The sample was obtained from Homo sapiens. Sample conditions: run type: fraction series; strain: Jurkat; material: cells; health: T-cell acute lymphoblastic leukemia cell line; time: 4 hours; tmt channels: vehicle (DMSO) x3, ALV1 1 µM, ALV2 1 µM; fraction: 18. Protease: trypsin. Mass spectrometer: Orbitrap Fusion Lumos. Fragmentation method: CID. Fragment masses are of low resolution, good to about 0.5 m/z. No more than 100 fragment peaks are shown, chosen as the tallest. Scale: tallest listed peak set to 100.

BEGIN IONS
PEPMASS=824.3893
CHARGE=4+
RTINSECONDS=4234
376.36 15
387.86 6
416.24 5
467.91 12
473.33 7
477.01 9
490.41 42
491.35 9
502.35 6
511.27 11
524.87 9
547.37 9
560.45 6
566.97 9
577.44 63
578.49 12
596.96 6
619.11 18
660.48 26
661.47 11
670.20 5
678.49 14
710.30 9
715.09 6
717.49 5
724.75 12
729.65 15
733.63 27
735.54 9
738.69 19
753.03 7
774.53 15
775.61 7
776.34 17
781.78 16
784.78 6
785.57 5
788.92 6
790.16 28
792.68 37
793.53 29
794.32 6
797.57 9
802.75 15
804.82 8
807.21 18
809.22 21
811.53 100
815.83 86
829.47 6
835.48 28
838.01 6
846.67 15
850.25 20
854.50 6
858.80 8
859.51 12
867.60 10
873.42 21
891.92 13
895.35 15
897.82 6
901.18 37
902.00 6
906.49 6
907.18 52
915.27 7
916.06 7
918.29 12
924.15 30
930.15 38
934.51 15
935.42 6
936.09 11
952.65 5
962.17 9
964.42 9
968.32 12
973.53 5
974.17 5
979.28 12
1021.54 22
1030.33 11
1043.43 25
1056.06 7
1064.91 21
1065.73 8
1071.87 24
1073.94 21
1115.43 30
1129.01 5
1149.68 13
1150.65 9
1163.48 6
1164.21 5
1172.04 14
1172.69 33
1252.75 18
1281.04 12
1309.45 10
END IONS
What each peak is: 376.36 is y(1); 490.41 is y(2); 577.44 is y(3); 678.49 is y(4); 735.54 is y(5); 792.68 is y(6); 952.65 is y(7); 477.01 is y(7)(2+); 802.75 is y(13)(2+); 1030.33 is y(17)(2+); 416.24 is b(2); 547.37 is b(3); 660.48 is b(4); 934.51 is b(6); 1021.54 is b(7); 1149.68 is b(8); 846.67 is b(13)(2+); 979.28 is b(15)(2+); 1071.87 is b(17)(2+); 1115.43 is b(18)(2+); 473.33 is y(2)-NH3; 560.45 is y(3)-NH3; 717.49 is y(5)-H2O; 774.53 is y(6)-H2O; 1172.04 is b(19)(2+) or y(20)-H2O(2+); 1309.45 is b(22)(2+) or y(22)-H2O(2+); 491.35 is y(2) M+1; 578.49 is y(3) M+1; 775.61 is y(6)-H2O M+1; 935.42 is b(6) M+1; 1150.65 is b(8) M+1
Call: [TMT6plex]-ADMLC[Carbamidomethyl]NSQSNDILQHQGSNC[Carbamidomethyl]GGTSNK[TMT6plex]
ID confidence: confident
PTMs: a TMT 6/10/11-plex tag on the N-terminus, carbamidomethylation on C5, carbamidomethylation on C20 and a TMT 6/10/11-plex tag on K26
Monoisotopic mass: 3293.5229 Da
Precursor error: +1.6 ppm
Backbone bonds with an ion: 18 of 25
Organism: Homo sapiens
Measured neutral mass: 3293.528 Da
Order not shown by the fragments: A1-D2, C5-N6, N10-L13, Q14-H15, Q16-G17